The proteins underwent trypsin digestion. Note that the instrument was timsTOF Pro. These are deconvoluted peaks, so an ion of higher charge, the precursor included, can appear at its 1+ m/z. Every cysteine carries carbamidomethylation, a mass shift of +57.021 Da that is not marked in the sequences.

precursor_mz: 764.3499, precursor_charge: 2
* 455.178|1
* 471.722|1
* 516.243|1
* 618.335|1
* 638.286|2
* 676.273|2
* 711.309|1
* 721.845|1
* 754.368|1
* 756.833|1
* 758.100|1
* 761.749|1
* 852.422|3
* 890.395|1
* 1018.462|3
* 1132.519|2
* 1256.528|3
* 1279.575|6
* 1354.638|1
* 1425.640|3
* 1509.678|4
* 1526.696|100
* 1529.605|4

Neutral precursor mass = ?
Computed: 1526.685 Da. Method: (m/z − 1.00728) × 2.

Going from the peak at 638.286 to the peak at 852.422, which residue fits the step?
With a residue mass of 214.132, lysine (K) with hydroxyisobutyrylation matches the gap of 214.136.

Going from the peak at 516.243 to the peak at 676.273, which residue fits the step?
They sit 160.030 apart, and that matches cysteine (C) with carbamidomethylation (residue mass 160.031).

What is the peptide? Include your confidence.
TFFNQK(hib)CEDPR (prob. 90%)

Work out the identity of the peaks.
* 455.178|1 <?>
* 471.722|1 <?>
* 516.243|1 <y4>
* 618.335|1 <?>
* 638.286|2 <b5>
* 676.273|2 <y5>
* 711.309|1 <?>
* 721.845|1 <?>
* 754.368|1 <?>
* 756.833|1 <?>
* 758.100|1 <?>
* 761.749|1 <?>
* 852.422|3 <b6>
* 890.395|1 <y6>
* 1018.462|3 <y7>
* 1132.519|2 <y8>
* 1256.528|3 <b9>
* 1279.575|6 <y9>
* 1354.638|1 <?>
* 1425.640|3 <?>
* 1509.678|4 <?>
* 1526.696|100 <?>
* 1529.605|4 <?>

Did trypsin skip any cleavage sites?
No missed sites.

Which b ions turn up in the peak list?
b5, b6 and b9.

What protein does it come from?
Ubiquinol-cytochrome c reductase complex assembly factor 1 (Uqcc1, Q9CWU6), residues 229 to 239.